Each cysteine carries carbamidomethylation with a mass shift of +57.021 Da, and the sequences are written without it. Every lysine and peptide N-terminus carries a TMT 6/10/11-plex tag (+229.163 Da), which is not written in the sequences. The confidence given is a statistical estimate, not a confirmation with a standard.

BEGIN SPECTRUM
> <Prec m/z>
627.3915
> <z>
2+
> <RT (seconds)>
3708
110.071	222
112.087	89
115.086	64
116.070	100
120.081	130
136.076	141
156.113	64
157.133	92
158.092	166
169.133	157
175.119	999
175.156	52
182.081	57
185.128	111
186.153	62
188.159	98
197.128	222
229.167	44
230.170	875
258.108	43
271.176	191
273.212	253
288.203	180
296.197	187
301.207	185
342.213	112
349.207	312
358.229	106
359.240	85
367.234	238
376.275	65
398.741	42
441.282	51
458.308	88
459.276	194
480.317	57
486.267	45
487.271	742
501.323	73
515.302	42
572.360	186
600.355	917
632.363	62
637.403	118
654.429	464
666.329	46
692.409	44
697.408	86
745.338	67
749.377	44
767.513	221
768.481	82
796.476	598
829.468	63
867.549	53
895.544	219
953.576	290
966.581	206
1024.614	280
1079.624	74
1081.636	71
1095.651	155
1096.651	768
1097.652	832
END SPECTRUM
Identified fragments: 175.119 -> y1, 288.203 -> y2, 359.240 -> y3, 458.308 -> y4, 654.429 -> y6, 767.513 -> y7, 953.576 -> y9, 301.207 -> b1, 358.229 -> b2, 487.271 -> b3, 600.355 -> b4, 697.408 -> b5, 796.476 -> b6, 895.544 -> b7, 966.581 -> b8, 158.092 -> y1-NH3, 271.176 -> y2-NH3, 342.213 -> y3-NH3, 441.282 -> y4-NH3, 637.403 -> y6-NH3, 273.212 -> a1, 459.276 -> a3, 572.360 -> a4, 768.481 -> a6, 867.549 -> a7, 157.133 -> int. AI-CO, 169.133 -> int. PV-CO, 185.128 -> int. AI, 197.128 -> int. PV, 296.197 -> int. PVV, 367.234 -> int. PVVA, 480.317 -> int. PVVAI, 112.087 -> immonium R-NH3, 230.170 -> whole tag
Top candidate: AGEIPVVAIR
Est. probability: 0.99
Molecular formula: C54[13C]4H101N14[15N]O15; Monoisotopic mass: 1252.7706 Da; Share of listed intensity explained: 68%; Protein match: Protein disulfide-isomerase A3 (PDIA3, P30101); Residues: 320-329; Organism: Homo sapiens; Termini: one end was not made by the enzyme

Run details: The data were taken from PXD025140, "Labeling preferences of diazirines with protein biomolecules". Derived from Homo sapiens. The study evaluates how alkyl and aryl diazirine photoaffinity probes label amino acids, single proteins and the whole cell proteome. Neuroblastoma cells were treated with a panel of diazirine probes, irradiated, and labelled proteins were click-tagged with biotin, enriched and quantified by TMT multiplexing. Conditions of this sample: strain: SK-N-SH; material: cells; extract: streptavidin enrichment of probe-labelled proteins, tryptic peptides; fraction: fraction 3. Enzymatic digestion was performed using trypsin. Instrument: Orbitrap Fusion; fragmentation: HCD.